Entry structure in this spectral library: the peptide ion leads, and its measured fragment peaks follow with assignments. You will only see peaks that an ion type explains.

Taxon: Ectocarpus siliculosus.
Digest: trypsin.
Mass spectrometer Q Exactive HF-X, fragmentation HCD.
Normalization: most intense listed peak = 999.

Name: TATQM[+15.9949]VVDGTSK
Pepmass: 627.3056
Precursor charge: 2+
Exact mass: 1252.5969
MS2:
101.072; 185 immonium Q / 129.103; 162 y1-H2O / 145.097; 923 a2 / 147.113; 181 y1 /
173.092; 999 b2 / 212.103; 207 internal TQ-H2O / 230.114; 593 internal TQ / 234.145; 325 y2 /
256.129; 140 b3-H2O / 274.139; 192 b3 / 377.149; 140 internal TQM[+15.9949] / 384.189; 106 b4-H2O /
392.214; 523 y4 / 481.735; 260 y9-H2O(2+) / 490.742; 114 y9(2+) / 507.241; 534 y5 /
509.265; 119 y10-CH4SO(2+) / 532.263; 129 y10-H2O(2+) / 541.263; 230 y10(2+) / 567.779; 91 y11-H2O(2+) /
606.310; 663 y6 / 618.301; 264 precursor-H2O(2+) / 705.378; 591 y7 / 788.415; 341 y8-CH4SO /
852.413; 810 y8 / 963.449; 164 y9-NH3 / 980.471; 174 y9 / 1017.524; 134 y10-CH4SO /
1081.519; 254 y10
END
Assignment confidence: very high

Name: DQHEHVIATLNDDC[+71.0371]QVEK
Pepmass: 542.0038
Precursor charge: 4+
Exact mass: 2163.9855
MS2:
185.165; 684 internal VI-CO / 187.144; 217 internal TL-CO / 213.160; 454 internal VI / 215.139; 189 internal TL /
258.145; 392 y2-H2O / 276.157; 280 y2 / 373.664; 322 b6(2+) / 375.225; 289 y3 /
430.207; 373 b7(2+) / 465.726; 619 b8(2+) / 485.273; 202 y4-H2O / 486.259; 226 y4-NH3 /
503.287; 201 y4 / 507.244; 999 b9-H2O(2+) / 516.249; 481 b9(2+) / 647.250; 425 b5 /
677.328; 626 y5 / 746.323; 595 b6 / 792.354; 253 y6 / 859.408; 315 b7 /
907.383; 227 y7 / 930.441; 252 b8 / 1013.482; 286 b9-H2O
END
Assignment confidence: high

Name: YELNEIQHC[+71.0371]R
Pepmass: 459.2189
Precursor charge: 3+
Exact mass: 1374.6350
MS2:
102.055; 79 immonium E / 110.072; 72 immonium H / 136.076; 999 immonium Y / 175.119; 163 y1 /
228.135; 72 internal LN / 244.093; 79 internal NE / 265.118; 288 a2 / 293.113; 105 b2 /
339.166; 48 internal ELN-H2O / 349.165; 93 y2 / 357.178; 105 internal ELN / 419.705; 46 y6-H2O(2+) /
485.730; 124 y7(2+) / 486.226; 230 y3 / 542.273; 132 y8(2+) / 597.788; 49 y9-H2O(2+) /
606.794; 42 y9(2+) / 614.282; 230 y4 / 727.365; 114 y5 / 856.415; 60 y6 /
970.457; 59 y7
END
Assignment confidence: high

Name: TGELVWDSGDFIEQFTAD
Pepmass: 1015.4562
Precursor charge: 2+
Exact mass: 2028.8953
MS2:
145.097; 392 internal TA-CO / 159.077; 231 b2 / 173.092; 664 internal TA / 205.082; 343 y2 /
221.128; 195 internal FT-CO / 231.113; 305 internal FT-H2O / 240.098; 338 internal EQ-H2O / 243.134; 288 internal EL /
249.123; 262 internal FT / 258.107; 270 internal EQ / 276.134; 140 internal QF / 288.119; 985 b3 /
300.155; 213 internal GEL / 306.129; 263 y3 / 359.171; 286 internal QFT-H2O / 373.209; 192 a4 /
377.182; 128 internal QFT / 383.192; 144 b4-H2O / 401.203; 999 b4 / 453.196; 198 y4 /
472.277; 349 a5 / 482.261; 204 b5-H2O / 488.215; 144 internal VWDS / 500.272; 776 b5 /
563.245; 123 y5-H2O / 686.351; 254 b6 / 801.378; 186 b7 / 1060.454; 238 b10 /
1207.525; 417 b11 / 1320.612; 206 b12 / 1449.656; 129 b13
END
Assignment confidence: very high